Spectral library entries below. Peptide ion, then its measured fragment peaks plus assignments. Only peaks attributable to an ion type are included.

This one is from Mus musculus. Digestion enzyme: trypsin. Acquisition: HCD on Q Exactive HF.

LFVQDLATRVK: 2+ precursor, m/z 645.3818
120.081 ; intensité 0.300 imm. F
129.102 ; intensité 1.000 y1-H2O
130.086 ; intensité 0.268 y1-NH3
147.113 ; intensité 0.550 y1
233.165 ; intensité 0.429 a2
261.160 ; intensité 0.677 b2
515.306 ; intensité 0.179 y9^2
574.367 ; intensité 0.217 y5
687.450 ; intensité 0.177 y6
802.479 ; intensité 0.365 y7
930.544 ; intensité 0.379 y8
How sure: 99%